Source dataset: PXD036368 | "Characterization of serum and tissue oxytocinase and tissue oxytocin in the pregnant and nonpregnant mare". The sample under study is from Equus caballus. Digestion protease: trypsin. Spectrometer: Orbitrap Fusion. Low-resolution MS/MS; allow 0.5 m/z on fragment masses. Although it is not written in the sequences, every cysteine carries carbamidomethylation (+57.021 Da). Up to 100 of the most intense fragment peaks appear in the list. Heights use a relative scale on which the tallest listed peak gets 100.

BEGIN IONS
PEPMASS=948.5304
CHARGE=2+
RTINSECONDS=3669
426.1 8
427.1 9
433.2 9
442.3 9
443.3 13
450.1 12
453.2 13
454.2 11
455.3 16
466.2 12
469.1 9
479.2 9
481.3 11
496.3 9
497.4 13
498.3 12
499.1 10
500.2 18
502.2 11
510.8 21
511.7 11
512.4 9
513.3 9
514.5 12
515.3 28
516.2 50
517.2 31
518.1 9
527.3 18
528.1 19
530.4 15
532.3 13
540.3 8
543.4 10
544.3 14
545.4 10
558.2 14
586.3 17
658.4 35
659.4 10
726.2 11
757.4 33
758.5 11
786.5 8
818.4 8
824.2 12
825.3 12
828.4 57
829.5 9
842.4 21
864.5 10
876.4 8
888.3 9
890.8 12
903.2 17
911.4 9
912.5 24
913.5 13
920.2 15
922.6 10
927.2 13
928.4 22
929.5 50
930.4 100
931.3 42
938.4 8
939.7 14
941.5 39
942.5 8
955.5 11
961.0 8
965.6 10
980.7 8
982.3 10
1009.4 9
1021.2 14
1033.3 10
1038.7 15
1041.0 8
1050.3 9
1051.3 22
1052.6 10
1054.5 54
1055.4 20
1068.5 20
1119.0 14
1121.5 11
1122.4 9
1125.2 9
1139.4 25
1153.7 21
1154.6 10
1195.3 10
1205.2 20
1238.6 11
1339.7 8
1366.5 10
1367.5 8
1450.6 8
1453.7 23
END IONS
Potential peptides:
#1 GGTNINDAVLLAVQLLER (prob. 0.99)
PTMs: none; Theoretical neutral mass: 1895.0476 Da; Matched intensity: 33%; Cleavages seen: 9 of 17; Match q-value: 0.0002; Protein: Inter-alpha-trypsin inhibitor heavy chain 4 (ITIH4, A0A3Q2H3F6); Protein positions: 424-441; Precursor neutral mass: 1895.046 Da; Residues the ladder does not order: G1-I5, D7-A8, L15-R18
Peak identities: b5-NH3 (426.1), b5 (443.3), y4 (530.4), b6-NH3 (540.3), y5 (658.4), y5 13C (659.4), b8-NH3 (726.2), y6 (757.4), y6 13C (758.5), y7 (828.4), y7 13C (829.5), b9 (842.4), b10-NH3 (938.4), prec-H2O^2 (939.7), y8 (941.5), y8 13C (942.5), b10 (955.5), y9 (1054.5), y9 13C (1055.4), b11 (1068.5), b12-H2O (1121.5), b12-H2O 13C (1122.4), b12 (1139.4), y10 (1153.7), y10 13C (1154.6), b13 (1238.6), y12 (1339.7), b14 (1366.5), b14 13C (1367.5), y13 (1453.7)